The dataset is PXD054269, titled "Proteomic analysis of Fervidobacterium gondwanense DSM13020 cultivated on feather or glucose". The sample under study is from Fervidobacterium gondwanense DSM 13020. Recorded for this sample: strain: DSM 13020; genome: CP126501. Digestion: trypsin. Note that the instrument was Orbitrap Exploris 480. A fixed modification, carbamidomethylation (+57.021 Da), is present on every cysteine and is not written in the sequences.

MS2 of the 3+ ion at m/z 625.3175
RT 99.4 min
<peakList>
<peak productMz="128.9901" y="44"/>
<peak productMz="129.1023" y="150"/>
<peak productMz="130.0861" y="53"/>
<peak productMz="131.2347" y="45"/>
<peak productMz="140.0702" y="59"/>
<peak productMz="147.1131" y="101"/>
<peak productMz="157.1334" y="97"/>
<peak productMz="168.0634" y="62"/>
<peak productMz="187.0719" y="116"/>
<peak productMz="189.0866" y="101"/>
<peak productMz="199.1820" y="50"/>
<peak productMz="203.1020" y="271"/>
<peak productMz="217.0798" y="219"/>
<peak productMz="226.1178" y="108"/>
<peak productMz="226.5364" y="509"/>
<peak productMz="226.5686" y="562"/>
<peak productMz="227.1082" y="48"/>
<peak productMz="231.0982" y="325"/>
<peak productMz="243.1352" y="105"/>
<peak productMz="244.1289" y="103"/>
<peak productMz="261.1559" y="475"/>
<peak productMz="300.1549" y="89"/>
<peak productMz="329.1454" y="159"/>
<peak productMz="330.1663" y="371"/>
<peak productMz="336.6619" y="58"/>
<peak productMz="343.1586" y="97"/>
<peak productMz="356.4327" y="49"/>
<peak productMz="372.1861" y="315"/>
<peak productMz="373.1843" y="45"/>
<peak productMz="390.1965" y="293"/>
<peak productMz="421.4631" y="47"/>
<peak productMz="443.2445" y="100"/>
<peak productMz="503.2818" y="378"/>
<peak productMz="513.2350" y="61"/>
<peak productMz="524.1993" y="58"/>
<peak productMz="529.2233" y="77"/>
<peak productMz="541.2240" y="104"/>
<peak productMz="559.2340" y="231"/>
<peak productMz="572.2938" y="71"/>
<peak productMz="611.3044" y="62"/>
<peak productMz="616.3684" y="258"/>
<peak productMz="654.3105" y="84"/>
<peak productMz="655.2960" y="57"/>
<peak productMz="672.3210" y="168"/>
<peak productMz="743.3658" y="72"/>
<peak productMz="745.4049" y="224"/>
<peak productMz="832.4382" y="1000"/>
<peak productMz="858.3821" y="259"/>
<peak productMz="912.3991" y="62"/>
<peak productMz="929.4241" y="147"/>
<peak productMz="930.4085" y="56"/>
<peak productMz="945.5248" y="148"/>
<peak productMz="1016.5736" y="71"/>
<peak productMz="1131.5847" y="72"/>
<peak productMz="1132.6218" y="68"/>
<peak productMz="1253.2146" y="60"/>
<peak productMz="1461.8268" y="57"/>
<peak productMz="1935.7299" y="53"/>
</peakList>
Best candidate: TEVNDLADAISELLENK [very strong, 99%]
PTMs: none; Intensity explained: 73%; Bonds covered: 14 of 16; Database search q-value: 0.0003; Taxon: Fervidobacterium gondwanense
Ion assignments:
129.1023	y1-H2O
130.0861	y1-NH3
147.1131	y1
187.0719	internal AD
189.0866	internal SE-CO
203.1020	a2
217.0798	internal SE
231.0982	b2
243.1352	y4-H2O++
244.1289	y2-NH3
261.1559	y2
300.1549	internal DLA
329.1454	internal VND
330.1663	b3
343.1586	internal EVN
372.1861	y3-H2O
390.1965	y3
503.2818	y4
541.2240	b5-H2O
559.2340	b5
616.3684	y5
654.3105	b6-H2O
655.2960	b6-NH3
672.3210	b6
743.3658	b7
745.4049	y6
832.4382	y7
858.3821	b8
912.3991	b9-NH3
929.4241	b9
945.5248	y8
1016.5736	y9
1131.5847	y10